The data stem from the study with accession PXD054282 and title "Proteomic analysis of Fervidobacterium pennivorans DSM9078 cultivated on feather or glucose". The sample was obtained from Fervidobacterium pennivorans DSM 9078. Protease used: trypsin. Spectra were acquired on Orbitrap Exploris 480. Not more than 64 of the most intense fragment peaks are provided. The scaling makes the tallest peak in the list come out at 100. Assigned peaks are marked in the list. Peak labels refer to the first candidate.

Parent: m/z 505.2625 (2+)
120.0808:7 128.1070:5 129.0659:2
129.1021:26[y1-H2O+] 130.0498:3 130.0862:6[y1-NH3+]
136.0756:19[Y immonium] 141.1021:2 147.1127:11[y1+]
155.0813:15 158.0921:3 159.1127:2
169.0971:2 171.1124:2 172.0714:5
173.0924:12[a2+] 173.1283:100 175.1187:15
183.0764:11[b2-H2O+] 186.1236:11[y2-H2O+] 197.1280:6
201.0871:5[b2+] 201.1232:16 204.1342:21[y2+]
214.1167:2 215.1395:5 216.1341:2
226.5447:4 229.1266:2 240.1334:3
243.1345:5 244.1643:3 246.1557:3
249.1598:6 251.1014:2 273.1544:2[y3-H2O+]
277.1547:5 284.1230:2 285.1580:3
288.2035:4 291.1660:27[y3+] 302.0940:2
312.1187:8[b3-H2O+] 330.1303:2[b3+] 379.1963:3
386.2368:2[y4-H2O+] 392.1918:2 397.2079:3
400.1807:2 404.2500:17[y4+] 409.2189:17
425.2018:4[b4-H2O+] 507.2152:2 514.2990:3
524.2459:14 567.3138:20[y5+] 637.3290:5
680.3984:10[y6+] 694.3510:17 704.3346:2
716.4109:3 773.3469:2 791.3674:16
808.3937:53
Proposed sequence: EAELYLSGK (confident)
Theoretical neutral mass: 1008.5128 Da; Precursor mass error: -2.3 ppm; Matched intensity: 36%; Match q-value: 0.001; Source protein: Uncharacterized protein (Ferpe_1542, H9UDL6); Protein's organism: Fervidobacterium pennivorans; Order not fixed by the main ion series: E1-A2